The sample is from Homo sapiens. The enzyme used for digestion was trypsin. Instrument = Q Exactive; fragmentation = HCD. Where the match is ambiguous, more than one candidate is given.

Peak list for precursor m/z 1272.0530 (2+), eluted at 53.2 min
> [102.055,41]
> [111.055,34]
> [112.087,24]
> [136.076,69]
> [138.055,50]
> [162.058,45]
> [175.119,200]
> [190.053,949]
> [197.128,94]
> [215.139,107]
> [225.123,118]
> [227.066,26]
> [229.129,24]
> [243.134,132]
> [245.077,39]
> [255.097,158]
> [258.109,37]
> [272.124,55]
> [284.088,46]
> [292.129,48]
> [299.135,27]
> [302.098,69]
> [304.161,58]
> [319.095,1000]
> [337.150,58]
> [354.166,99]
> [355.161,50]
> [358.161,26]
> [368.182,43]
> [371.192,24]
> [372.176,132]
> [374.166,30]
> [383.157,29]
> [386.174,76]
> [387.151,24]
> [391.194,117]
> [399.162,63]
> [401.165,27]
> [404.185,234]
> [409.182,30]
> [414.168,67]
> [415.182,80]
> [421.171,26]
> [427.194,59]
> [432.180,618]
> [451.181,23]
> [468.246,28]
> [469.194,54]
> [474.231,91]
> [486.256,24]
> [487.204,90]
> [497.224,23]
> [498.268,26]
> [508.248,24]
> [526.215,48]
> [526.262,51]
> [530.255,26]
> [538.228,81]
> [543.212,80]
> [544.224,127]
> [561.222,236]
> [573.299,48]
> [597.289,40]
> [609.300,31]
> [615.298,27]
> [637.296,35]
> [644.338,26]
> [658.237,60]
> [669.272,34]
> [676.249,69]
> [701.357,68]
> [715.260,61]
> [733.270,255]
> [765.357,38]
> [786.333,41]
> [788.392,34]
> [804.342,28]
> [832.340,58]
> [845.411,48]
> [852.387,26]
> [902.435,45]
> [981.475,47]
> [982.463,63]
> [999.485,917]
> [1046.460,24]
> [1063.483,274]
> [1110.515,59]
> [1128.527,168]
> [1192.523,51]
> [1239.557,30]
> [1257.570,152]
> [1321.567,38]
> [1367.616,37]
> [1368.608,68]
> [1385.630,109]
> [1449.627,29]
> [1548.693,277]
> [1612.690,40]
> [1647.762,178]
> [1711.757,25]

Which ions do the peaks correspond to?
y1 +R at 175.119, y2 +E at 304.161, y3 +S at 391.194, y4 +M[Oxidation] at 538.228, y5 +V at 637.296, y7 +GA at 765.357, y8 +S at 852.387, y11 +PGG at 1063.483, y12 +E at 1192.523, y13 +E at 1321.567, y14 +Q at 1449.627, y15 +Y at 1612.690, y16 +V at 1711.757, b1 +[Acetyl]-M[Oxidation] at 190.053, b2 +E at 319.095, b3 +L at 432.180, b4 +E at 561.222, b5 +D at 676.249, b6 +G at 733.270, b7 +V at 832.340, y3-NH3 at 374.166, y4-CH4SO at 474.231, y5-CH4SO at 573.299, y6-CH4SO at 644.338, y7-CH4SO at 701.357, y8-CH4SO at 788.392, y9-CH4SO at 845.411, y10-CH4SO at 902.435, y11-CH4SO at 999.485, y11-NH3 at 1046.460, y12-CH4SO at 1128.527, y13-CH4SO at 1257.570, y14-CH4SO at 1385.630, y15-CH4SO at 1548.693, y16-CH4SO at 1647.762, b2-CH4SO at 255.097, b3-CH4SO at 368.182, b3-H2O at 414.168, b4-CH4SO at 497.224, b4-H2O at 543.212, b5-H2O at 658.237, b6-CH4SO at 669.272, b6-H2O at 715.260, a1 at 162.058, a3 at 404.185, a7 at 804.342, int EL-CO at 215.139, int EL-H2O at 225.123, int ED-H2O at 227.066, int EL at 243.134, int ED at 245.077, int QE at 258.109, int DGV at 272.124, int EDG-H2O at 284.088, int YQ at 292.129, int PGGS at 299.135, int EDG at 302.098, int ELE-H2O at 354.166, int LED at 358.161, int DGVV at 371.192, int ELE at 372.176, int QEE at 387.151, int EDGV at 401.165, int LEDG at 415.182, int YQE at 421.171, int PGGSGA at 427.194, int ELED at 487.204, imm. E at 102.055, imm. R-NH3 at 112.087, imm. Y at 136.076

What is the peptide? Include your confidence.
[Acetyl]-M[Oxidation]ELEDGVVYQEEPGGSGAVM[Oxidation]SER
Posterior probability: 99%

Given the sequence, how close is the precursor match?
Using the theoretical m/z of 1272.0493, one obtains an error of +2.9 ppm.

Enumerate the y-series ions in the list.
y1, y2, y3, y4, y5, y7, y8, y11, y12, y13, y14, y15 and y16.

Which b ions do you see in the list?
b1, b2, b3, b4, b5, b6 and b7.